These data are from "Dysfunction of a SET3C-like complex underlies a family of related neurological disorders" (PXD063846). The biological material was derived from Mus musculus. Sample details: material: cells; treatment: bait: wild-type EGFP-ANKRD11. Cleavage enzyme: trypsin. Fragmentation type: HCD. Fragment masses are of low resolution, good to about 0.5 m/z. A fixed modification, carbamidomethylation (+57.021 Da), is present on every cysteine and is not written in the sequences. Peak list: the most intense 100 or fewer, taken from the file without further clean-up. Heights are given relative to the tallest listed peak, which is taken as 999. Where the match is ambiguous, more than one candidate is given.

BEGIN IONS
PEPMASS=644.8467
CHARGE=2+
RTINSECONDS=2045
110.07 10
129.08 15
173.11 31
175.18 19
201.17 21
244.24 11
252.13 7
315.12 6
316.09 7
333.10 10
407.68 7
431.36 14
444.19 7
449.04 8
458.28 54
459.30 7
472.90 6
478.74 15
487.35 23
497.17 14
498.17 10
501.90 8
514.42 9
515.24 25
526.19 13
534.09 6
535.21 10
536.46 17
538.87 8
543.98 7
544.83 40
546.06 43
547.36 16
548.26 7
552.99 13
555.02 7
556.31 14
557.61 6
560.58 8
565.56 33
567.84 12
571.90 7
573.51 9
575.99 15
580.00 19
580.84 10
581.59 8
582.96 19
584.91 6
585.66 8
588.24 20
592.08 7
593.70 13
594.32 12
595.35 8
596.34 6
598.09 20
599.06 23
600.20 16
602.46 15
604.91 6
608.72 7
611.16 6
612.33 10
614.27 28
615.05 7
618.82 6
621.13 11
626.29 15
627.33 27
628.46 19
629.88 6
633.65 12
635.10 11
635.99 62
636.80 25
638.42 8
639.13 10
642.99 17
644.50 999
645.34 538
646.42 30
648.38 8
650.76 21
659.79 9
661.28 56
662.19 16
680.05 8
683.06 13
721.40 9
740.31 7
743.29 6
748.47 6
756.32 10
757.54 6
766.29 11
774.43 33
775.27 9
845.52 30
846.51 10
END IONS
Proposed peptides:
1) SLDQAIN(deam)DKKR [0.95]
Molecular formula: C53H93N17O20; Error: +0.4 ppm; Explained intensity: 14%; Cleavages seen: 8 of 10; Protein match: Structural maintenance of chromosomes protein 3 (Smc3, Q9CW03); Location: 401-411; Neutral mass: 1287.679 Da; Order not fixed by the main ion series: S1-L2
Assigned peaks: 173.11 (a2) | 175.18 (y1) | 201.17 (b2) | 316.09 (b3) | 431.36 (y3) | 444.19 (b4) | 487.35 (y8^2) | 515.24 (b5) | 544.83 (y9^2) | 635.99 (p-H2O^2) | 661.28 (y5) | 662.19 (y5 13C) | 743.29 (b7) | 774.43 (y6) | 775.27 (y6 13C) | 845.52 (y7) | 846.51 (y7 13C)